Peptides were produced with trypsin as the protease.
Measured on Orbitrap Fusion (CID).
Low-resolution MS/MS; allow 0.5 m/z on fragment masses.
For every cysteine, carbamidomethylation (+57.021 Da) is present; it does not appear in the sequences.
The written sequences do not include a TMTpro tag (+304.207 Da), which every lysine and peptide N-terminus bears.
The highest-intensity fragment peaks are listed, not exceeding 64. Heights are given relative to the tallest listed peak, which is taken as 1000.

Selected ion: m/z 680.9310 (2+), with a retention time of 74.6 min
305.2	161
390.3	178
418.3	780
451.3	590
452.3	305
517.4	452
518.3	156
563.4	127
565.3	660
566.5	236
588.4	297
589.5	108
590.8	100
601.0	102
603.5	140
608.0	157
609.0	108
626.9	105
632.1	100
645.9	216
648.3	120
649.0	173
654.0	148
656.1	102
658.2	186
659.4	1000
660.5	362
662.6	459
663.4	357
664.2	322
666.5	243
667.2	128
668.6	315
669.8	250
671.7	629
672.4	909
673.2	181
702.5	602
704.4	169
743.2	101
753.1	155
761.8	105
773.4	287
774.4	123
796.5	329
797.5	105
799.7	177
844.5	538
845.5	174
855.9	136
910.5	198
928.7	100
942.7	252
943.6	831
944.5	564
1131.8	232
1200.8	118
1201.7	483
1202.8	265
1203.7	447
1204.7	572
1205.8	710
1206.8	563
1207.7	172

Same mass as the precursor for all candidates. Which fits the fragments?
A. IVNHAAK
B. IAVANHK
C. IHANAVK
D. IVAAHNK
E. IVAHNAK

D. The number of matched b and y ions is 6 for A, 8 for B, 4 for C, 12 for D and 8 for E.

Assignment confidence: 99%
Peak annotations: 390.3 a1 | 418.3 b1 | 451.3 y1 | 517.4 b2 | 518.3 b2 isotope | 565.3 y2 | 566.5 y2 isotope | 588.4 b3 | 589.5 b3 isotope | 659.4 b4 | 660.5 b4 isotope | 671.7 p-H2O++ | 702.5 y3 | 773.4 y4 | 774.4 y4 isotope | 796.5 b5 | 797.5 b5 isotope | 844.5 y5 | 845.5 y5 isotope | 910.5 b6 | 943.6 y6 | 944.5 y6 isotope